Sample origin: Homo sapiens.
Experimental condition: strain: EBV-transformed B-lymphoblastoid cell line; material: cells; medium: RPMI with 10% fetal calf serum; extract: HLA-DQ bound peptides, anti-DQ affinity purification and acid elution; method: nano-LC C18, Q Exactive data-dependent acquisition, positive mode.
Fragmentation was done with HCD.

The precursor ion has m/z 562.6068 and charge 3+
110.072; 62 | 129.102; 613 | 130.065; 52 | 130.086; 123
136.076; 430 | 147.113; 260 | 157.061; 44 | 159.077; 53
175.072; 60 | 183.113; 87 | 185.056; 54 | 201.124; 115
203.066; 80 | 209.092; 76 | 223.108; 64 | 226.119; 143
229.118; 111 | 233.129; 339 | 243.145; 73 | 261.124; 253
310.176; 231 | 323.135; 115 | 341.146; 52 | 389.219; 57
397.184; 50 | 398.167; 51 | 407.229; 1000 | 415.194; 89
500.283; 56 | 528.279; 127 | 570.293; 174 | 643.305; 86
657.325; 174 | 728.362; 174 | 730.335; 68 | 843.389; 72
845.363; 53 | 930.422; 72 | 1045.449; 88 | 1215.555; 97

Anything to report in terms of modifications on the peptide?
None to report.

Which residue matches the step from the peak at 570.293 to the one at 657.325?
Spacing 87.032 -> serine (S), residue mass 87.032.

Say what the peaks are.
147.113 → y1
310.176 → y2
407.229 → y3
570.293 → y4
657.325 → y5
728.362 → y6
843.389 → y7
930.422 → y8
1045.449 → y9
1215.555 → y11
229.118 → b2
528.279 → b5
129.102 → y1-H2O
130.086 → y1-NH3
389.219 → y3-H2O
201.124 → a2
500.283 → a5
159.077 → int(AS)
175.072 → int(DS-CO)
185.056 → int(DS-H2O)
203.066 → int(DS)
233.129 → int(YP-CO)
243.145 → int(NK)
261.124 → int(YP)
415.194 → int(DNKG)
136.076 → imm Y

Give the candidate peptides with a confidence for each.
{"IDNKGIDSDASYPYK": "99%"}

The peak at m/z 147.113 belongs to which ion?
m/z: 147.113 | Ion: y1 | Description: the last residue (K), charge 1+